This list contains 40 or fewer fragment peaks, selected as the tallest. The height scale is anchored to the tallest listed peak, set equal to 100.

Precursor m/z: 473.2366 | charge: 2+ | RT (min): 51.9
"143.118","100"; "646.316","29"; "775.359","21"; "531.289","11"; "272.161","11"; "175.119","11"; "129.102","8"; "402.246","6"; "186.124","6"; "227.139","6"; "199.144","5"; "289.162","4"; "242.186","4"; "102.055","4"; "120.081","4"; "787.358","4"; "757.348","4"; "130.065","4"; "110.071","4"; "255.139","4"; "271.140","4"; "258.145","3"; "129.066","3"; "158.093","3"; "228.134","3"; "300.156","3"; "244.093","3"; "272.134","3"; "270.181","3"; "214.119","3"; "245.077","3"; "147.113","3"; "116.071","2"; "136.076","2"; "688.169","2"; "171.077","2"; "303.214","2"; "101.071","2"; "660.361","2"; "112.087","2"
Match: [+57.0215]-LEDELNR (90%)
Elemental formula: C38H64N12O16
Precursor mass error: +2.5 ppm
Share of listed intensity explained: 73%
Neutral mass: 944.459 Da
Stretches of unproven order: none
Ion assignments: imm. E (102.055), imm. R-NH3 (112.087), a1 (143.118), y1-NH3 (158.093), y1 (175.119), int(LN) (228.134), int(ED) (245.077), y2-NH3 (272.134), a2 (272.161), y2 (289.162), b2 (300.156), y3 (402.246), y4 (531.289), y5 (646.316), y6-H2O (757.348), y6 (775.359)

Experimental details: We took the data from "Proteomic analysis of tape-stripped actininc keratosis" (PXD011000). Organism of origin: Homo sapiens. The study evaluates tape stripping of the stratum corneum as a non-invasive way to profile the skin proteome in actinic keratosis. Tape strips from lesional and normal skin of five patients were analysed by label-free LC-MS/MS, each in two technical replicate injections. Sample details: material: skin stratum corneum (tape strip); clinical group: normal skin. Cleaved with trypsin. How were the spectra acquired? On Q Exactive, using HCD.